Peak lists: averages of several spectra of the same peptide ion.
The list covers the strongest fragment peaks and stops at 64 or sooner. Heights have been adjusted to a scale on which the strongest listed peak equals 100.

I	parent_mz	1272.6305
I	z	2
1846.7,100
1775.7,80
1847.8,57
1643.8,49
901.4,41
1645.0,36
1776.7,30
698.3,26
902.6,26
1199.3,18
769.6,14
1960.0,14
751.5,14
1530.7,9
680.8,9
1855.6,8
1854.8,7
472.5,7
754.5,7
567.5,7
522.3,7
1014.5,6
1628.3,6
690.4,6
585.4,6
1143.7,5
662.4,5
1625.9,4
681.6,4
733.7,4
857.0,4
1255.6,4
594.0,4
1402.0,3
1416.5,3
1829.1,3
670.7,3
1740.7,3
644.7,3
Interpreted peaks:
690.4	y6
901.4	y8 +PN
1014.5	y9 +I
1143.7	y10 +E
1416.5	y13 +GSE
1775.7	y16 +PM(ox)D
1846.7	y17 +A
1960.0	y18 +I
472.5	b5
585.4	b6 +L
698.3	b7 +I
769.6	b8 +A
1530.7	b15
1643.8	b16 +I
1740.7	b17 +P
1854.8	b18 +N
567.5	b6-H2O
751.5	b8-H2O
1625.9	b16-H2O
902.6	y8 M+1
1645.0	b16 M+1
1776.7	y16 M+1
1847.8	y17 M+1
Possible sequences:
#1 GTTLVLIAPM(ox)DGSEEIPNPFVQAE | 0.90
Formula: C112H178N26O39S
Share of listed intensity explained: 86%
Cleavages seen: 10 of 23
Protein match: LSM complex subunit lsm7 (lsm7, O74499)
Position in protein: 90-113
Organism: Schizosaccharomyces pombe
Residues whose order the peaks leave open: G1-V5, P9-D11, G12-E14, P19-E24

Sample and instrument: The biological material was derived from Schizosaccharomyces pombe. Peptides were fragmented with CID. Fragments were measured at unit resolution, so match them within 0.5 m/z.